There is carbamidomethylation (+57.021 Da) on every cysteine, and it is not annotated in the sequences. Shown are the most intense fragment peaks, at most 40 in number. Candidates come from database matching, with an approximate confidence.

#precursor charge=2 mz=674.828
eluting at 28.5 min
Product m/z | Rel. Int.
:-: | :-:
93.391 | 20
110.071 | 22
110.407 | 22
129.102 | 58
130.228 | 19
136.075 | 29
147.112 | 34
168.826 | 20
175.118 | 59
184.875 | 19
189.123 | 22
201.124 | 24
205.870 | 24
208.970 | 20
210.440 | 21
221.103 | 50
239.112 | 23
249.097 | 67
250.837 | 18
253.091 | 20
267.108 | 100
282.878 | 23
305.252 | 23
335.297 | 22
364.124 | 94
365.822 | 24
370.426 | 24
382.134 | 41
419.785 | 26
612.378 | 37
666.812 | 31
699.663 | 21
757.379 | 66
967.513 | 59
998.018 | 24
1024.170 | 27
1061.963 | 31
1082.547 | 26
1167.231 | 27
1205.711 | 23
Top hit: EHDPIGDAVGNPK (90%)
Molecular formula: C57H89N17O21
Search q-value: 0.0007
Taxon: Sparus aurata
Order not fixed by the main ion series: E1-H2, P4-I5, G6-P12
Matched peaks: y1 +K 147.112, y8 757.379, y10 +PI 967.513, y11 +D 1082.547, b2 +EH 267.108, b3 +D 382.134, y1-H2O 129.102, b2-H2O 249.097, b3-H2O 364.124, a2 239.112, immonium H 110.071

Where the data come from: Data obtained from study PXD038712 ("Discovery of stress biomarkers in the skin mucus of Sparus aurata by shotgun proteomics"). Taxon: Sparus aurata. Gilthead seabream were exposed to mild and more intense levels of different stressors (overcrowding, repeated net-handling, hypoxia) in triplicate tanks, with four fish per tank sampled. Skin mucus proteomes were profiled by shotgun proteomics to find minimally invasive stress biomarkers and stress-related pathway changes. The sample: material: skin mucus; treatment: hypoxia. The digestion used trypsin. Tandem mass spectra were obtained on Q Exactive.